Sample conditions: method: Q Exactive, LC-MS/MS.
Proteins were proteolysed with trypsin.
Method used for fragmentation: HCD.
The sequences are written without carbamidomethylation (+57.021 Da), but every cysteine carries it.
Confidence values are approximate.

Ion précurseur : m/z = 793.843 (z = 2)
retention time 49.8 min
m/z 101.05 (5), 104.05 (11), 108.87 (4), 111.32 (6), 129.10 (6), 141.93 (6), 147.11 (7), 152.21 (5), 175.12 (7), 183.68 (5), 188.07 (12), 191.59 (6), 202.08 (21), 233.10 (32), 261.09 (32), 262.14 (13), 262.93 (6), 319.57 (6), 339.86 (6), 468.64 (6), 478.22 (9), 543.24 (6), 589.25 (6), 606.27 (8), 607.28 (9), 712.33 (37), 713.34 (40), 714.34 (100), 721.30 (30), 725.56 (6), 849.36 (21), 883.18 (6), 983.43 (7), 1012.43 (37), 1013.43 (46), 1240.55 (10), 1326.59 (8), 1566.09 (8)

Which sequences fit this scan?
- MESNLYQDQSEDK (99%)

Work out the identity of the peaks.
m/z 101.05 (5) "?", 104.05 (11) "imm(M)", 108.87 (4) "?", 111.32 (6) "?", 129.10 (6) "y1-H2O", 141.93 (6) "?", 147.11 (7) "y1", 152.21 (5) "?", 175.12 (7) "?", 183.68 (5) "?", 188.07 (12) "?", 191.59 (6) "?", 202.08 (21) "?", 233.10 (32) "a2", 261.09 (32) "b2", 262.14 (13) "y2", 262.93 (6) "?", 319.57 (6) "?", 339.86 (6) "?", 468.64 (6) "?", 478.22 (9) "y4", 543.24 (6) "?", 589.25 (6) "y5-NH3", 606.27 (8) "y5", 607.28 (9) "?", 712.33 (37) "?", 713.34 (40) "?", 714.34 (100) "?", 721.30 (30) "y6", 725.56 (6) "?", 849.36 (21) "y7", 883.18 (6) "?", 983.43 (7) "?", 1012.43 (37) "y8", 1013.43 (46) "y8 isotope", 1240.55 (10) "?", 1326.59 (8) "y11", 1566.09 (8) "?"